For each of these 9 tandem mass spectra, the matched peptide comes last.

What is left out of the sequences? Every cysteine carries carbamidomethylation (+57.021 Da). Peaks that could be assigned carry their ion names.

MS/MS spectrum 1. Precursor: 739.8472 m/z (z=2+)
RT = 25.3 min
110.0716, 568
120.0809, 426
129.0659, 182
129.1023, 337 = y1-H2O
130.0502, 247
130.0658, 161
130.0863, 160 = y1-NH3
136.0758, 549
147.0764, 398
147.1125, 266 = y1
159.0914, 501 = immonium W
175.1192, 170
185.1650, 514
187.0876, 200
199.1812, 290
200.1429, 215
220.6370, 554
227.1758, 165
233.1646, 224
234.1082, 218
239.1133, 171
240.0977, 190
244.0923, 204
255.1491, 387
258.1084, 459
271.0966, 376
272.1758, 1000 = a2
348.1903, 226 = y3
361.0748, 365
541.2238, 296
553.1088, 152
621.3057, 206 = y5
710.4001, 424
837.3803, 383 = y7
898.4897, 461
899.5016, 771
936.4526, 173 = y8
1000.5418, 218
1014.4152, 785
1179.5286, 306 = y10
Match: WINEVSECINSK
Assignment confidence: strong, 90%
Other candidates: none in contention

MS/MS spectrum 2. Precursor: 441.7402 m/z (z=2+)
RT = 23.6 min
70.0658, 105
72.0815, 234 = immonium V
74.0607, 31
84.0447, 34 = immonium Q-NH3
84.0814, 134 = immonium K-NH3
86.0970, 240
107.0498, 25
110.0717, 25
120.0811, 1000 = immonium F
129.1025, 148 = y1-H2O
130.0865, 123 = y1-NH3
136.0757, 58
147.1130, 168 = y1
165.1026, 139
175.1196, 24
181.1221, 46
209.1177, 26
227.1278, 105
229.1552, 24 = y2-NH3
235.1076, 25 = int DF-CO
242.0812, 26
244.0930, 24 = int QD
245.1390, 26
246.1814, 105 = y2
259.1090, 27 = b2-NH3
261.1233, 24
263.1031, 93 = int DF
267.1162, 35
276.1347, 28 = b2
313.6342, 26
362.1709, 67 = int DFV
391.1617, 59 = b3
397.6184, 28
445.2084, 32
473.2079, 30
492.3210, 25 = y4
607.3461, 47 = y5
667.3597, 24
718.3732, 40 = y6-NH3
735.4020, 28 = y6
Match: FQDFVVK
Assignment confidence: very strong, 99%
Other candidates: none in contention

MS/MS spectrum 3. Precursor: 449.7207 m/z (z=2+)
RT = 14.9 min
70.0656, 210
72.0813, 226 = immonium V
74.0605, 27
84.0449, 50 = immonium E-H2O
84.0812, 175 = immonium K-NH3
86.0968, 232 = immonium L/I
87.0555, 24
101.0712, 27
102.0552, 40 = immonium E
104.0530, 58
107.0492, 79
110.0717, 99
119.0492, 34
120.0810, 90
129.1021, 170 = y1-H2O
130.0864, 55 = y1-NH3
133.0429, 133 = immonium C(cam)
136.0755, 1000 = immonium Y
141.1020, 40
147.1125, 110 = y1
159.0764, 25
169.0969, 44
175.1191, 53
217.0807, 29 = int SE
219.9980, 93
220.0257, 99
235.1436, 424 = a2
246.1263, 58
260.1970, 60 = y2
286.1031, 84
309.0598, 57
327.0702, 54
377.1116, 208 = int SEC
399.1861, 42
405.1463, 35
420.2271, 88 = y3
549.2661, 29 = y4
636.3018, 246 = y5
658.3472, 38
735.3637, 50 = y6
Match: YVSECIK
Assignment confidence: very strong, 99%
Other candidates: none in contention

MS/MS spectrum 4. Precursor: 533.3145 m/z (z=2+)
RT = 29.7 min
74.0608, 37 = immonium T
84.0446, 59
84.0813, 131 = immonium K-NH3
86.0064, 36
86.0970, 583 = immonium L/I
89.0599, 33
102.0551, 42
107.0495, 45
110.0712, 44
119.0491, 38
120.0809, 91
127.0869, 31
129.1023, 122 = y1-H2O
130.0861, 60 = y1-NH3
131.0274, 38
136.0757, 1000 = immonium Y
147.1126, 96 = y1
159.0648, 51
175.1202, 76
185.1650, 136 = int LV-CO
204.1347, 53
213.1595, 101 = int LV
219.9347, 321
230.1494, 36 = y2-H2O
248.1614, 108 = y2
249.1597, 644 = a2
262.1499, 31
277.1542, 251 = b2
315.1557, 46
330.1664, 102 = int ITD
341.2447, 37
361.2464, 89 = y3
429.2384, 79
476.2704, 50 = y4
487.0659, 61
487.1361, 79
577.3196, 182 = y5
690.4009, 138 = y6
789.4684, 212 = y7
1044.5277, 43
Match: YLVITDLTK
Assignment confidence: very strong, 99%
Other candidates: none in contention

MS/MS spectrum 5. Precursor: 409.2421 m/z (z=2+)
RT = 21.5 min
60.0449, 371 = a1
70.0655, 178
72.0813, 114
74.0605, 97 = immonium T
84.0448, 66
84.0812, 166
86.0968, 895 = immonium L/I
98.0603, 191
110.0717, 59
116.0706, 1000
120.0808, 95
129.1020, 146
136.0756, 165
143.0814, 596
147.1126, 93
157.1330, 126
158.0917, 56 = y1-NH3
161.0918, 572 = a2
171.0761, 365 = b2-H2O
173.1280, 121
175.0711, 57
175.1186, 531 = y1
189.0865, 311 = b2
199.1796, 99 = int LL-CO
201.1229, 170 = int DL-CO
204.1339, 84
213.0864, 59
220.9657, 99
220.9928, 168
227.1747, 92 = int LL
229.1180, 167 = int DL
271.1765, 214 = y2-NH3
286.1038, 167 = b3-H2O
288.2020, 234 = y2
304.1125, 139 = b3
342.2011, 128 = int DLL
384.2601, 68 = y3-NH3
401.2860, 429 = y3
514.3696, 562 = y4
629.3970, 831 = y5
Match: STDLLIR
Assignment confidence: very strong, 98%
Other candidates: none in contention

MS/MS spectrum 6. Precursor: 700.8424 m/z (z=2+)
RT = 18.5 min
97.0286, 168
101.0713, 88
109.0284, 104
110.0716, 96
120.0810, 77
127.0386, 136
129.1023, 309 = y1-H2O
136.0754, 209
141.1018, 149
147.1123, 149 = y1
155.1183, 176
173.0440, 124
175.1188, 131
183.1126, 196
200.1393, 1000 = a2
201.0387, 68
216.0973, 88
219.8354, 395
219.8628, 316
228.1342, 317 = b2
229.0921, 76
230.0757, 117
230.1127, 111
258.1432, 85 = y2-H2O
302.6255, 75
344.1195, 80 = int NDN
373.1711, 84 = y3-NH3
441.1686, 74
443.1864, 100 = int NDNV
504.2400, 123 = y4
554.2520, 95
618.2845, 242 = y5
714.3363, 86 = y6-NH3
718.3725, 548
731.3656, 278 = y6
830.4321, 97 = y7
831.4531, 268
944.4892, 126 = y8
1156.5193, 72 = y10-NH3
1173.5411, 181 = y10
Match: NINDNVLNNNEK
Assignment confidence: very strong, 99%
Other candidates: none in contention

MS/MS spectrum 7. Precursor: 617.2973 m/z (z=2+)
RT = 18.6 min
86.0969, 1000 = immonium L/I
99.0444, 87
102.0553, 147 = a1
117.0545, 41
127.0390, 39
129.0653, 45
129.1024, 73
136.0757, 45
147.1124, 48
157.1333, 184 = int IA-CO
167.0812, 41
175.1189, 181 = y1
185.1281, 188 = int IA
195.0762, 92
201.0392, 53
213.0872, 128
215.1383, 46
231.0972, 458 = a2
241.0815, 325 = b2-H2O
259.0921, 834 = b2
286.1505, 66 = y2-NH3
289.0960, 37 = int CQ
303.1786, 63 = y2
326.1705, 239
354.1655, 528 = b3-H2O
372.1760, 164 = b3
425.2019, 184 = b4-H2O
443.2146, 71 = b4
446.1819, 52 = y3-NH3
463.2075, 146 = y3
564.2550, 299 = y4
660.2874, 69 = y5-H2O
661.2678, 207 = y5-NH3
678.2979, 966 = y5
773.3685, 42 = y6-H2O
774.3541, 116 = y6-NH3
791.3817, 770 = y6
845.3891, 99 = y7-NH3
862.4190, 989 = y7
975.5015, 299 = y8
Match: EEIALNTCQR
Assignment confidence: very strong, 99%
Other candidates: none in contention

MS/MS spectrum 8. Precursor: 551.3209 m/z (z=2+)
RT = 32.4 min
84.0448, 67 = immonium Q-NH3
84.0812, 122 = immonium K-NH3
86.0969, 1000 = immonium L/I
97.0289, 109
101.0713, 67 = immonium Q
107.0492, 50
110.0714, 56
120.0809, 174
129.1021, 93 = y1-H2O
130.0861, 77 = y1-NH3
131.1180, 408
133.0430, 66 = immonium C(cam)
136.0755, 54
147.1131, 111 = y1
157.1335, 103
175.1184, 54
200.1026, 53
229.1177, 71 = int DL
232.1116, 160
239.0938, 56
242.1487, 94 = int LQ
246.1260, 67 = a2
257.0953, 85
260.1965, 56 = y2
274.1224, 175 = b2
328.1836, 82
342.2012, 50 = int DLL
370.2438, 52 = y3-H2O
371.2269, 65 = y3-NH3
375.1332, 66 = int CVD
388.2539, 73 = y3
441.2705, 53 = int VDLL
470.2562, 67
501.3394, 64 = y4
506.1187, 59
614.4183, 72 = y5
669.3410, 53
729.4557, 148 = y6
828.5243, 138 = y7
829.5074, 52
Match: LCVDLLQIK
Assignment confidence: very strong, 99%
Other candidates: none in contention

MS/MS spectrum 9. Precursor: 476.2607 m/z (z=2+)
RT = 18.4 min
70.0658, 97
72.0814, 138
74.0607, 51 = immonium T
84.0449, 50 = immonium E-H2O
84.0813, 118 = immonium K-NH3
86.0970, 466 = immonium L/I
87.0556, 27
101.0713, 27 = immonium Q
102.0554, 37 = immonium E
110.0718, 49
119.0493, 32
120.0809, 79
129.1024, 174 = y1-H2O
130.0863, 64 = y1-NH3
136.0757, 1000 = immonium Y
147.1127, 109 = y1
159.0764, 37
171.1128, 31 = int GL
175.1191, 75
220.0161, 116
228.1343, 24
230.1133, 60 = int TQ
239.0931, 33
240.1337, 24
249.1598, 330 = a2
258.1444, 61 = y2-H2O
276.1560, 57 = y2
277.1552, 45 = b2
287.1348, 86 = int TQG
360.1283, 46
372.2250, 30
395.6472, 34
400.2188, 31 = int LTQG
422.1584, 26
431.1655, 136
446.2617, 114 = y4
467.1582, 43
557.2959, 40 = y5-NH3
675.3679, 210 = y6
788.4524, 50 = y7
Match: YLTQGLEK
Assignment confidence: very strong, 99%
Other candidates: none in contention

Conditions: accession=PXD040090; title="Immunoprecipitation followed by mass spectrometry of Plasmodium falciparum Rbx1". Source species: Plasmodium falciparum 3D7. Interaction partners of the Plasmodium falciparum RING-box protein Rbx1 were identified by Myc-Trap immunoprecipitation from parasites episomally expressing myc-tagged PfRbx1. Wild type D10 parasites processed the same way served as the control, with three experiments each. Sample details: treatment: Myc-Trap immunoprecipitation; extract: anti-Myc immunoprecipitate eluate. Proteolytic enzyme: trypsin. Mass spectrometer: Q Exactive HF. Fragmentation method: HCD.